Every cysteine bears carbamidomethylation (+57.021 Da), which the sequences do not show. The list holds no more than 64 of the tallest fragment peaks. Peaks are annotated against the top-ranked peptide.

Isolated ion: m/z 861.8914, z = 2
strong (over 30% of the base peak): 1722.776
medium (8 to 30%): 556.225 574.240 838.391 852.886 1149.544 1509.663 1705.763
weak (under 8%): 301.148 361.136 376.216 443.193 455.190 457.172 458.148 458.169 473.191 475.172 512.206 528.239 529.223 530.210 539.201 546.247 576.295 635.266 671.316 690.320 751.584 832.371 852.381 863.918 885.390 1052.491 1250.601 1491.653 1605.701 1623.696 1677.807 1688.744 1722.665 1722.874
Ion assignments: 376.22 is y4, 576.30 is y6 +AE, 838.39 is y8 +FD, 1052.49 is y10 +DV, 1149.54 is y11 +P, 1250.60 is y12 +T, 1509.66 is y15 +SGD, 1623.70 is y16 +N, 301.15 is b3 +VNS, 473.19 is b5 +GD, 574.24 is b6 +T, 885.39 is b9 +PDV, 1491.65 is y15-H2O, 1605.70 is y16-H2O, 455.19 is b5-H2O, 556.23 is b6-H2O, 546.25 is a6, 852.89 is precursor-H2O(2+), 1722.78 is precursor, 361.14 is int SGDT
Rank 1: VNSGDTPDVFDAEAGTK (prob. 99%)
Modified residues: none
Elemental formula: C72H111N19O30
Calculated mass: 1721.7744 Da
Share of listed intensity explained: 79%
Bond coverage: 9 of 16
Measured neutral mass: 1721.768 Da
Residues whose order the peaks leave open: G4-D5, D8-V9, F10-D11, A12-E13, A14-K17

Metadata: Enzymatic digestion was performed using trypsin.